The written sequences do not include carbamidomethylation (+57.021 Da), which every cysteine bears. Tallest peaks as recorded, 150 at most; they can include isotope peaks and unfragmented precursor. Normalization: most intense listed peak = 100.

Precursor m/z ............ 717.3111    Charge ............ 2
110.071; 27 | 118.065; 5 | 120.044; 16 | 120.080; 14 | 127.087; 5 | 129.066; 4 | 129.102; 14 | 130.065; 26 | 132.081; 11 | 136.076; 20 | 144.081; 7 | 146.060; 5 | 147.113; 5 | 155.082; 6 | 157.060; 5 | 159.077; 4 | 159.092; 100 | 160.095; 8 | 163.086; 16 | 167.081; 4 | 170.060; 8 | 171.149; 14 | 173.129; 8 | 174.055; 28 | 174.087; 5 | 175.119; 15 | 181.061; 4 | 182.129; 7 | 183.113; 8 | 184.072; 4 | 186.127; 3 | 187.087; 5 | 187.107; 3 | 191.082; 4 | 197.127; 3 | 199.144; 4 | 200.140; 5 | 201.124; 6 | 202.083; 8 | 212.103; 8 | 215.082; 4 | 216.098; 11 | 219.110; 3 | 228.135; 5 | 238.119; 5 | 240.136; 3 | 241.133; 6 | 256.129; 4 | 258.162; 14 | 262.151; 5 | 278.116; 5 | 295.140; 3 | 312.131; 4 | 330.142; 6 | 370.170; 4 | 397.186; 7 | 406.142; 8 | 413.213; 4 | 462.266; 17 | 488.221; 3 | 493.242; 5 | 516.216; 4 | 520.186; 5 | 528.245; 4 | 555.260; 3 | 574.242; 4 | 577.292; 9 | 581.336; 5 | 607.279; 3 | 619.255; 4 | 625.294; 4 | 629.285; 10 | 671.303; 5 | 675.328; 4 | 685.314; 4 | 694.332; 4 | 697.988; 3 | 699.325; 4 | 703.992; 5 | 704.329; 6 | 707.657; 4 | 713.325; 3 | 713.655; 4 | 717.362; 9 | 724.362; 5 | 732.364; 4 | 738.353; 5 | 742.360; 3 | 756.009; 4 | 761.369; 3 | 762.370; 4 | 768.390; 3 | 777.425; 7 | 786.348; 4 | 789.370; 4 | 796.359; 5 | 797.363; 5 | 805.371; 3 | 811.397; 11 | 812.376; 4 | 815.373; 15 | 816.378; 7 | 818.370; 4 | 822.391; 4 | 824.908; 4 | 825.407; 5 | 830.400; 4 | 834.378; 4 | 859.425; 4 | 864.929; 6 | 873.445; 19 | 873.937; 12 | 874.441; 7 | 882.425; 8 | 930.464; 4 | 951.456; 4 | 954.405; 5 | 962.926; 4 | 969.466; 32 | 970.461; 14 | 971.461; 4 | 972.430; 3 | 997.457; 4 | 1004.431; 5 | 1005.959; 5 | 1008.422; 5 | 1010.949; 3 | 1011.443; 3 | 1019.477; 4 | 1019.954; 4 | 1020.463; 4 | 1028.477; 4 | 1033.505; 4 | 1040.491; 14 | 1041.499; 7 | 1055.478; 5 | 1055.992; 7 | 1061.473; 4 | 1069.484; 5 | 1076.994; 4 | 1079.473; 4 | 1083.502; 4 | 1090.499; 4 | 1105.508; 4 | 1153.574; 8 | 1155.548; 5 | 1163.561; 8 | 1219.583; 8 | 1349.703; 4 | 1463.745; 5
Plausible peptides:
1. (-17.03)-QFM(+15.99)NVWTDHEK (confident, 98%)
PTMs: cyclisation to pyroglutamate on the N-terminus and oxidation on M3; Elemental formula: C64H88N16O20S; Theoretical neutral mass: 1432.6082 Da; Share of listed intensity explained: 21%; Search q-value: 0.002; Source protein: Nuclear receptor corepressor 1 (Ncor1, Q60974); Residues: 435-445; Order taken from the database: Q1-M3, H9-E10
Fragment ions: 110.071 Imm-H, 120.080 Imm-F, 129.102 y1-H2O, 147.113 y1, 159.092 Imm-W, 160.095 Imm-W isotope, 406.142 b3, 413.213 y3, 520.186 b4, 528.245 y4, 619.255 b5, 629.285 y5, 685.314 precursor-CH4SO++, 815.373 y6, 816.378 y6 isotope, 1028.477 y8

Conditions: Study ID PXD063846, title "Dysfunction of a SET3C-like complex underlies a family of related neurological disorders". Sample from Mus musculus. Sample details: strain: Flp-In T-REx 293; material: cells; genotype: TBLR1 knockout; treatment: bait: wild-type TBLR1-mCherry. Digested with trypsin. How were the ions fragmented? By HCD.